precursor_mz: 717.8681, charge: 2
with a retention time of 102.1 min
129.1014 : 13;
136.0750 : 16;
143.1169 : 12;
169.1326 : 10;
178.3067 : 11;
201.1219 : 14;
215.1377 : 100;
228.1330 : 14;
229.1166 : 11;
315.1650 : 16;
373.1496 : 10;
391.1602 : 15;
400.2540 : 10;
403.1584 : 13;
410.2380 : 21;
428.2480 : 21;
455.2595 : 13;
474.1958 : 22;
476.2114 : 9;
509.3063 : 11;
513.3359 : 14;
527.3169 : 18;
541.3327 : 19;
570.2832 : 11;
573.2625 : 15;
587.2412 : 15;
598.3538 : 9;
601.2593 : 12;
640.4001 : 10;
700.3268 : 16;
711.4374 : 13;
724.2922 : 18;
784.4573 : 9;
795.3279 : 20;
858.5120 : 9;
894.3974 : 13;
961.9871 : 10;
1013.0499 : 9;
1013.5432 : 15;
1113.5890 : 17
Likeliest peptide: none found
Precursor neutral mass: 1433.722 Da

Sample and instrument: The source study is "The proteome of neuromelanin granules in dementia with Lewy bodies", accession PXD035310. Species: Homo sapiens. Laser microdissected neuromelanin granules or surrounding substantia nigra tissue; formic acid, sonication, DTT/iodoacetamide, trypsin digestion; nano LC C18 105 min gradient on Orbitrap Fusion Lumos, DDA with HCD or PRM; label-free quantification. Proteins were digested with trypsin. The spectra come from Orbitrap Fusion Lumos, and fragmentation was by HCD.